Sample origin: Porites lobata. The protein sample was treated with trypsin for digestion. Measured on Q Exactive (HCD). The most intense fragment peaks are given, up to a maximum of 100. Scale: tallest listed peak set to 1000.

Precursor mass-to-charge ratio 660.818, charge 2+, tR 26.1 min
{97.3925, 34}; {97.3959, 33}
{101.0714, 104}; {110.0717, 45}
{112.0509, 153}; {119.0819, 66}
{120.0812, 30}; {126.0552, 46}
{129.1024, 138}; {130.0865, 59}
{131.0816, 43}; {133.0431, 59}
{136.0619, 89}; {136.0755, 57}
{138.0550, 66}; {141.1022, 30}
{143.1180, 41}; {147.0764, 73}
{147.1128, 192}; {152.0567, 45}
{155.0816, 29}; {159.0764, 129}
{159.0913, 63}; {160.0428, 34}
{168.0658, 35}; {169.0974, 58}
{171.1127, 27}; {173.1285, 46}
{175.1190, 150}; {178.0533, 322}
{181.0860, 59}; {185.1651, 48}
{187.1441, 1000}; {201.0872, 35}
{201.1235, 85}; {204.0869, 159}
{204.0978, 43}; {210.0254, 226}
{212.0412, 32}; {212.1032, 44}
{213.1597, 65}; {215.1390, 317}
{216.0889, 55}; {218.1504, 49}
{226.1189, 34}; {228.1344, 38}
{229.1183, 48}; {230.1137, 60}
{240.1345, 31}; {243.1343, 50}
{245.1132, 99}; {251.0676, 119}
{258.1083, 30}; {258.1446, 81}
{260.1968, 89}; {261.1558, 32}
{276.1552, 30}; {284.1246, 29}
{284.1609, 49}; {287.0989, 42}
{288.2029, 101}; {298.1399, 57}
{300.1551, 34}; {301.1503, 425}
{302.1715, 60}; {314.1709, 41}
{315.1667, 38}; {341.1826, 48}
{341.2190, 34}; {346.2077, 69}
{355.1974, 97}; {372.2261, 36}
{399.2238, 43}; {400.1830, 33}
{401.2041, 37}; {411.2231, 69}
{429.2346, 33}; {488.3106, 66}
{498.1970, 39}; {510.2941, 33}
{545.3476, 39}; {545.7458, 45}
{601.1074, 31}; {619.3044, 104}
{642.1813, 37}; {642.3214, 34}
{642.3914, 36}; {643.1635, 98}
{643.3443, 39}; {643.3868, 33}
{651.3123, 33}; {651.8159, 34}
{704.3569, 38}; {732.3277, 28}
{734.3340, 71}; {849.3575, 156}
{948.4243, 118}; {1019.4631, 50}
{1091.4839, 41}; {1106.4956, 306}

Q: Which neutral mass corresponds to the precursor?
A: 1319.621 Da, found by subtracting 1.00728 from the m/z and multiplying the difference by 2.

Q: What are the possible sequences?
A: TISAVDDGSEAQK (confidence 0.99)

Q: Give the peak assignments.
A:
147.1128 → y1 +K
346.2077 → y3 +AQ
619.3044 → y6 +GSE
734.3340 → y7 +D
849.3575 → y8 +D
948.4243 → y9 +V
1019.4631 → y10 +A
1106.4956 → y11 +S
215.1390 → b2 +TI
302.1715 → b3 +S
129.1024 → y1-H2O
130.0865 → y1-NH3
258.1446 → y2-NH3
301.1503 → y6-H2O²⁺
284.1609 → b3-H2O
355.1974 → b4-H2O
187.1441 → a2
651.8159 → parent-H2O²⁺
101.0714 → immonium Q

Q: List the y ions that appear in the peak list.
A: y1, y3, y6, y7, y8, y9, y10 and y11.

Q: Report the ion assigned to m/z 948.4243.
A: That's y9 at m/z 948.4243, in other words the last 9 residues (VDDGSEAQK), charge 1+.

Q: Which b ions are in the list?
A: b2 and b3.

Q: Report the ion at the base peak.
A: At m/z 187.1441: a2, corresponding to the first 2 residues (TI), charge 1+, minus CO.